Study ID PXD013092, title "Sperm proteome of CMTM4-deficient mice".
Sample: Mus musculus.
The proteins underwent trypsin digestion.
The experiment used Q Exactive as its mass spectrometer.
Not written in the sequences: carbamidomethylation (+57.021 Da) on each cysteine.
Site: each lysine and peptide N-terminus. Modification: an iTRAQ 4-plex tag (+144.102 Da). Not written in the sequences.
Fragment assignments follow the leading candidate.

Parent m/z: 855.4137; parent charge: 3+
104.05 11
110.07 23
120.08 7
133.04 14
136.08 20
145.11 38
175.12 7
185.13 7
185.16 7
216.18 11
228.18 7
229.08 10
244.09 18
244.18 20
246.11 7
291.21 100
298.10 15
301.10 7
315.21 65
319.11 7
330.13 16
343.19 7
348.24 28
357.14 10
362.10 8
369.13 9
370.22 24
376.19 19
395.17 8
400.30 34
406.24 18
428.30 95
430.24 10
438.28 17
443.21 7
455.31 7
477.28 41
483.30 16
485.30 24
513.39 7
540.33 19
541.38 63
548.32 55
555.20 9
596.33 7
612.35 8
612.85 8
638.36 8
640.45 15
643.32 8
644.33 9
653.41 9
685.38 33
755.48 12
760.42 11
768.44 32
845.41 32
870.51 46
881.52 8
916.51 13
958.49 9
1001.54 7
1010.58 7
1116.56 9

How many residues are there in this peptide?
Number of residues: 21.

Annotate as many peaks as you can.
291.21 [y1 +K], 406.24 [y2 +D], 477.28 [y3 +A], 548.32 [y4 +A], 685.38 [y5 +H], 343.19 [y5++], 845.41 [y6 +C], 958.49 [y7 +I], 1116.56 [y9 +GT], 244.18 [b1 +V], 315.21 [b2 +A], 428.30 [b3 +I], 541.38 [b4 +L], 640.45 [b5 +V], 755.48 [b6 +D], 870.51 [b7 +D], 1001.54 [b8 +M], 216.18 [a1], 400.30 [a3], 513.39 [a4], 185.13 [int. AI], 298.10 [int. CH], 301.10 [int. TCG-H2O], 319.11 [int. TCG], 330.13 [int. VDD], 362.10 [int. DDM], 369.13 [int. CHA], 395.17 [int. HAAD], 443.21 [int. LVDD], 104.05 [immonium M], 110.07 [immonium H], 133.04 [immonium C(cam)], 145.11 [whole tag]

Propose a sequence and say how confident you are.
VAILVDDMADTCGTICHAADK, very high

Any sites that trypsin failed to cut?
No missed cleavages.

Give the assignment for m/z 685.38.
The signal at m/z 685.38 corresponds to y5, namely the last 5 residues (HAADK), charge 1+.

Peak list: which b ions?
b1, b2, b3, b4, b5, b6, b7 and b8.

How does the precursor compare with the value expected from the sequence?
The error is -5.1 ppm, given a calculated m/z of 855.4181.